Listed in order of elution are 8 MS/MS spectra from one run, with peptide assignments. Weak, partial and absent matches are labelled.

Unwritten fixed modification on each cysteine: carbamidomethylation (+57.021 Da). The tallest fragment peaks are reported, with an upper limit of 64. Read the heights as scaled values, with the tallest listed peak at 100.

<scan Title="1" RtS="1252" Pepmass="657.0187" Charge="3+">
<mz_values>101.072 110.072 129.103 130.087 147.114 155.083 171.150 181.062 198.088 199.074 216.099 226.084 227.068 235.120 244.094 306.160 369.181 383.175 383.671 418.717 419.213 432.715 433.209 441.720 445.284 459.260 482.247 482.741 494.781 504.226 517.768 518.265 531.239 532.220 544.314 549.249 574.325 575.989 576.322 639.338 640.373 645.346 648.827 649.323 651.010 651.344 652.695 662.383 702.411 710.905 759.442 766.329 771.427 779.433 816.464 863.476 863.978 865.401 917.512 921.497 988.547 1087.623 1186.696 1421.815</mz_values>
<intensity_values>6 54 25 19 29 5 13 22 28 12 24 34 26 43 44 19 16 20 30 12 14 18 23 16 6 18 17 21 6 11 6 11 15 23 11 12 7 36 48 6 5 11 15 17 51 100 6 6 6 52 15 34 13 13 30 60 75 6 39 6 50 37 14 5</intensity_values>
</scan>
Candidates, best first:
- QDPAHPHVVATGGKENALK [high]
Fragment assignments: 101.072 (a1), 110.072 (imm H), 129.103 (y1-H2O), 130.087 (y1-NH3), 147.114 (y1), 216.099 (a2), 226.084 (b2-H2O), 227.068 (b2-NH3), 235.120 (HP internal), 244.094 (b2), 306.160 (PAH internal), 383.175 (b7-H2O++), 383.671 (b7-NH3++), 432.715 (b8-H2O++), 433.209 (b8-NH3++), 441.720 (b8++), 445.284 (y4), 459.260 (y9++), 482.247 (b9-H2O++), 482.741 (b9-NH3++), 494.781 (y10++), 517.768 (b10-H2O++), 518.265 (b10-NH3++), 531.239 (b5-H2O), 532.220 (b5-NH3), 544.314 (y11++), 549.249 (b5), 574.325 (y5), 575.989 (y17+++), 576.322 (y17+++ 13C), 639.338 (PAHPHV internal), 651.010 (precursor-H2O+++), 651.344 (precursor-NH3+++), 662.383 (y13++), 702.411 (y6), 710.905 (y14++), 759.442 (y7), 766.329 (b7-NH3), 779.433 (y15++), 816.464 (y8), 863.476 (y17++), 863.978 (y17++ 13C), 865.401 (b8-NH3), 917.512 (y9), 988.547 (y10), 1087.623 (y11), 1186.696 (y12)

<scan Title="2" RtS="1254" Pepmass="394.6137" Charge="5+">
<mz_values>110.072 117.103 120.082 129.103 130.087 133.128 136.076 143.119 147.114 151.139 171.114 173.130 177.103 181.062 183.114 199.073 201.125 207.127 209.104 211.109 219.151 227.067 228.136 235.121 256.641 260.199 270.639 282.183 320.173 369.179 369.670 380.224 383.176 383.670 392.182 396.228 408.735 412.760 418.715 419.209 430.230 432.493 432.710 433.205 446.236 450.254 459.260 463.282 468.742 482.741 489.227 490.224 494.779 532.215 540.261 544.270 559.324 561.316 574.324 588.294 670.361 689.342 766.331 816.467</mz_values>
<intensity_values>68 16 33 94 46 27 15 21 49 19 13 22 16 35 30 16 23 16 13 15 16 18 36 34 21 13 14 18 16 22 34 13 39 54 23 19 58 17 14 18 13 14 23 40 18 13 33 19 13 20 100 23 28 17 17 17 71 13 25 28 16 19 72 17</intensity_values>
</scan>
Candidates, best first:
- QDPAHPHVVATGGKENALK [fairly high]
Fragment assignments: 110.072 (imm H), 129.103 (y1-H2O), 130.087 (y1-NH3), 143.119 (VA-CO internal), 147.114 (y1), 171.114 (VA internal), 207.127 (HP-CO internal), 209.104 (AH internal), 227.067 (b2-NH3), 235.121 (HP internal), 260.199 (y2), 380.224 (y7++), 383.176 (b7-H2O++), 383.670 (b7-NH3++), 392.182 (b7++), 408.735 (y8++), 432.710 (b8-H2O++), 433.205 (b8-NH3++), 450.254 (y9-H2O++), 459.260 (y9++), 482.741 (b9-NH3++), 494.779 (y10++), 532.215 (b5-NH3), 574.324 (y5), 766.331 (b7-NH3), 816.467 (y8)

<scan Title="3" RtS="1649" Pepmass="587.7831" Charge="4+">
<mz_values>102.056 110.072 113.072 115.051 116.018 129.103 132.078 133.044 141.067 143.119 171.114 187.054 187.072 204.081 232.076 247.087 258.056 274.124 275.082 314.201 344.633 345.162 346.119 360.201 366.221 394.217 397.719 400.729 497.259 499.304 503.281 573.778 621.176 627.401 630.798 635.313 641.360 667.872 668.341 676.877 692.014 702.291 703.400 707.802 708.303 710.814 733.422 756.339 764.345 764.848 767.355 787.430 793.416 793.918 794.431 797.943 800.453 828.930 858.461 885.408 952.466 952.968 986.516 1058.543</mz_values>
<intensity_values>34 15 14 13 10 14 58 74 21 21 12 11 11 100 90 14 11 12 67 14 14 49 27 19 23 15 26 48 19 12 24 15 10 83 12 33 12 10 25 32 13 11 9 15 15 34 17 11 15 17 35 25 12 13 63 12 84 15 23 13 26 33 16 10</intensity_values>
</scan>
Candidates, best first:
- NCAVSCAGEKGGVAEACPNIRK [fairly high]
Fragment assignments: 102.056 (imm E), 129.103 (y1-H2O), 133.044 (imm C(cam)), 247.087 (a2), 258.056 (b2-NH3), 275.082 (b2), 314.201 (y5++), 346.119 (b3), 394.217 (y6++), 627.401 (y5), 635.313 (y18+++), 668.341 (y19+++), 692.014 (y20+++), 787.430 (y6), 793.416 (y15++), 793.918 (y15++ 13C), 828.930 (y16++), 858.461 (y7), 952.466 (y18++), 952.968 (y18++ 13C), 1058.543 (y9)

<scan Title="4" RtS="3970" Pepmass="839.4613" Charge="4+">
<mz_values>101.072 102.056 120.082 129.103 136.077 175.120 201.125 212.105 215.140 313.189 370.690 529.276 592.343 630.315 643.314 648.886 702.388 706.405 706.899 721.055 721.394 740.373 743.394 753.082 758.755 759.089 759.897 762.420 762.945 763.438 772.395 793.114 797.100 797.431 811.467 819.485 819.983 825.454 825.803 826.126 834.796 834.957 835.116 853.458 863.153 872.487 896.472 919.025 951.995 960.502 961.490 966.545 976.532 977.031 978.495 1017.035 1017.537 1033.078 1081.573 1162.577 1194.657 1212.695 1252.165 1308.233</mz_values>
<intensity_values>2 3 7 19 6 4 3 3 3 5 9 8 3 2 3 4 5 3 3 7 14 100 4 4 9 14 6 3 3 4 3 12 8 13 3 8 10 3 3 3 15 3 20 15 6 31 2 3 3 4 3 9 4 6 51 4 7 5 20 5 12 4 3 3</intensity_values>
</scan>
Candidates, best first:
- IRYESLTDPSKLDSGKELKIDIIPNPQER [high]
Fragment assignments: 101.072 (imm Q), 102.056 (imm E), 136.077 (imm Y), 175.120 (y1), 201.125 (SL internal), 212.105 (PN internal), 215.140 (LT internal), 313.189 (PSK internal), 370.690 (y6++), 529.276 (y4), 643.314 (y5), 702.388 (b12++), 721.055 (b19+++), 721.394 (b19+++ 13C), 740.373 (y6), 758.755 (b20+++), 759.089 (b20+++ 13C), 759.897 (b13++), 762.420 (b6), 793.114 (y21+++), 797.100 (b21+++), 797.431 (b21+++ 13C), 834.796 (b22+++), 834.957 (precursor-H2O++++), 853.458 (y7), 872.487 (b23+++), 919.025 (y16++), 960.502 (b17++), 966.545 (y8), 976.532 (y17++), 977.031 (y17++ 13C), 978.495 (b8), 1017.035 (b18++), 1017.537 (b18++ 13C), 1033.078 (y18++), 1081.573 (y9), 1162.577 (b10), 1194.657 (y10), 1308.233 (b23++)

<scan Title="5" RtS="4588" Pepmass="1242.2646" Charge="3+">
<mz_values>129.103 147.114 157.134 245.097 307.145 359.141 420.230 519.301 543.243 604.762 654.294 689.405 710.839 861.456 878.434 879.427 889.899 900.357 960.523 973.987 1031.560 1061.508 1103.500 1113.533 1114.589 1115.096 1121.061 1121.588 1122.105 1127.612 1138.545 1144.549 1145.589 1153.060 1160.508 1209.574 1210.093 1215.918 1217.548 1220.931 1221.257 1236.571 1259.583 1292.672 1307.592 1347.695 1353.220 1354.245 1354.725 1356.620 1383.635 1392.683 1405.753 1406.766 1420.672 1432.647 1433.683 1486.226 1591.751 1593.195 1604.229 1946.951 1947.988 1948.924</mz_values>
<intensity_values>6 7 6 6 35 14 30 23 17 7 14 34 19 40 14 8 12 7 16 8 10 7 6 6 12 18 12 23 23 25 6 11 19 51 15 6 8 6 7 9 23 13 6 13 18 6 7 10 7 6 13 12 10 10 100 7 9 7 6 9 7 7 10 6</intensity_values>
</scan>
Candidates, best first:
- ALENDPDCRHVIPM(+15.99)NPNTNDLFNAVGDGIVLCK [high]
Fragment assignments: 129.103 (y1-H2O), 147.114 (y1), 157.134 (a2), 245.097 (PM(+15.99) internal), 307.145 (y2), 359.141 (PM(+15.99)N internal), 420.230 (y3), 519.301 (y4), 543.243 (b5), 604.762 (b10++), 654.294 (b11++), 689.405 (y6), 710.839 (b12++), 861.456 (y8), 889.899 (b15++), 960.523 (y9), 973.987 (y18++), 1031.560 (y10), 1121.061 (y21-CH4SO++), 1144.549 (y21-NH3++), 1145.589 (y11), 1153.060 (y21++), 1160.508 (b20++), 1220.931 (precursor-CH4SO+++), 1221.257 (precursor-CH4SO+++ 13C), 1236.571 (precursor-NH3+++), 1292.672 (y12), 1307.592 (b11), 1392.683 (a12), 1405.753 (y13), 1406.766 (y13 13C), 1420.672 (b12), 1432.647 (b25++), 1591.751 (y28++), 1946.951 (y18)

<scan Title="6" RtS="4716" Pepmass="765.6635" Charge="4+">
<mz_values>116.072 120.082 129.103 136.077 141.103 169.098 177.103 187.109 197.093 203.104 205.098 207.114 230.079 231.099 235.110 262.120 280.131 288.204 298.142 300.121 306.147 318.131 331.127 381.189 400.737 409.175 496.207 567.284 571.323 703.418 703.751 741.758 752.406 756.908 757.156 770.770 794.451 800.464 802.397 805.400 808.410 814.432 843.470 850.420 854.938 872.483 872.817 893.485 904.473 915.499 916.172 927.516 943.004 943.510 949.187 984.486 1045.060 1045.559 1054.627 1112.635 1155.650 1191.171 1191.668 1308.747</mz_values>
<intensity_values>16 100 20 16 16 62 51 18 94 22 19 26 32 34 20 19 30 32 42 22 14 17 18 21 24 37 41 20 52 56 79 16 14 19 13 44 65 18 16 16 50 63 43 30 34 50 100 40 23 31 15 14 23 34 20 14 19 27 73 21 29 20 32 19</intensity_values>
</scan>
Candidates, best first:
- (+42.01)-TATESFASDPILYRPVAVALDTKGPEIR [fairly high]
Fragment assignments: 116.072 (a1), 120.082 (imm F), 136.077 (imm Y), 187.109 (a2), 197.093 (b2-H2O), 203.104 (TE-CO internal), 207.114 (SF-CO internal), 231.099 (TE internal), 235.110 (SF internal), 288.204 (y2), 298.142 (b3-H2O), 300.121 (SDP internal), 306.147 (SFA internal), 318.131 (TES internal), 400.737 (y7++), 571.323 (y5), 703.418 (y19+++), 703.751 (y19+++ 13C), 741.758 (y20+++), 770.770 (y21+++), 794.451 (y22+++), 800.464 (y7), 843.470 (y23+++), 872.483 (y24+++), 872.817 (y24+++ 13C), 915.499 (y8), 949.187 (y26+++), 1054.627 (y19++), 1155.650 (y21++), 1191.171 (y22++), 1191.668 (y22++ 13C)

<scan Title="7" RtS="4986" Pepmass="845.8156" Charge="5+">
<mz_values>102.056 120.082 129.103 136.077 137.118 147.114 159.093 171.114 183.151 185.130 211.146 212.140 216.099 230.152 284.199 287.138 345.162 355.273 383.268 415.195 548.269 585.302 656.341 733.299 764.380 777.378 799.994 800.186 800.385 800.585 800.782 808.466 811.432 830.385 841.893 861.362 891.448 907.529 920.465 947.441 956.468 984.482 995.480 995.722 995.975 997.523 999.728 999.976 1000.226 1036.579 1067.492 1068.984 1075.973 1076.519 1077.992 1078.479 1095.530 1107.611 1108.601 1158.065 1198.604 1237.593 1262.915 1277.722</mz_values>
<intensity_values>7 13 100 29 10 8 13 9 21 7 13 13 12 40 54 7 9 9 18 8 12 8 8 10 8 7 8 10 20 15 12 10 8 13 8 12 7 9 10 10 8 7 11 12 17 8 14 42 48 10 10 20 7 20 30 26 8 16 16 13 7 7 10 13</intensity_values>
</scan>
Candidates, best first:
- TKPIWTRNPDDITNEEYGEFYKSLTNDWEDHLAVK [low]
Fragment assignments: 102.056 (imm E), 120.082 (imm F), 129.103 (y1-H2O), 136.077 (imm Y), 147.114 (y1), 159.093 (imm W), 212.140 (b2-H2O), 230.152 (b2), 284.199 (LAV internal), 548.269 (y9-NH3++), 764.380 (y13++), 811.432 (y7), 891.448 (b15++), 947.441 (b16-NH3++), 997.523 (y8), 1076.519 (y18++), 1095.530 (y9-NH3), 1158.065 (y19++)
Likely interfering peptide: SGAAQGLAEVMAGLGVEK, 2+, precursor 844.44. Ions: 216.099 (b3), 287.138 (b4), 415.195 (b5), 585.302 (b7), 656.341 (b8)

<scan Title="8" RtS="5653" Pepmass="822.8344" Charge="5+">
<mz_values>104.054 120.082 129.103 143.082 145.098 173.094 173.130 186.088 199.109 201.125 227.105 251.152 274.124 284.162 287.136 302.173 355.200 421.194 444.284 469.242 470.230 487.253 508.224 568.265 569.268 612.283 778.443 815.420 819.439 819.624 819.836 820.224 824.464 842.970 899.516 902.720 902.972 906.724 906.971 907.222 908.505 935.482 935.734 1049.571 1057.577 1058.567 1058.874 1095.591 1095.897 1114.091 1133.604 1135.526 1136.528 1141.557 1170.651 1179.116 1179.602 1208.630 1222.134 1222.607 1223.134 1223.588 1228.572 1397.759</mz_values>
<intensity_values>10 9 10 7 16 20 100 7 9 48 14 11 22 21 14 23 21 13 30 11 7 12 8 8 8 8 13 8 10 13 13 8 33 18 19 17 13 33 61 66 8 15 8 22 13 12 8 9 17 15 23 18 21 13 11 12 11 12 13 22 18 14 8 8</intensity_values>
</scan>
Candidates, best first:
- SLTANPELIDRLACLSEEGNEIESGKIIFSEHLPLSK [fairly high]
Fragment assignments: 120.082 (imm F), 129.103 (y1-H2O), 173.130 (a2), 201.125 (b2), 284.162 (b3-H2O), 287.136 (TAN internal), 302.173 (b3), 355.200 (b4-H2O), 444.284 (y4), 469.242 (b5-H2O), 470.230 (b5-NH3), 487.253 (b5), 778.443 (y14++), 842.970 (y15++), 899.516 (y16++), 1049.571 (y19++), 1057.577 (y9), 1114.091 (y20++), 1170.651 (y10), 1208.630 (y32+++), 1222.134 (y22++)

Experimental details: Sampled organism(s): Homo sapiens. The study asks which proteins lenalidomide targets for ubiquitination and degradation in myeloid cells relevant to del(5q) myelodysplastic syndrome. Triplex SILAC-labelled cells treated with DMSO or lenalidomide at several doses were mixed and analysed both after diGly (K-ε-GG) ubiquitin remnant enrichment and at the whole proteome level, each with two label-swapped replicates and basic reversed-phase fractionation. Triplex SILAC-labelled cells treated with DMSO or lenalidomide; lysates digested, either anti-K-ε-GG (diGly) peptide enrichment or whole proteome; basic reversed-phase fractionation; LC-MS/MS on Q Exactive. Conditions of this sample: extract: whole proteome; method: triplex SILAC (light/medium/heavy), basic reversed-phase fractionation, Q Exactive; silac mix: light DMSO, medium lenalidomide 1 uM, heavy lenalidomide 10 uM; fraction: 16. Proteolysis was carried out with trypsin. Fragmentation | HCD.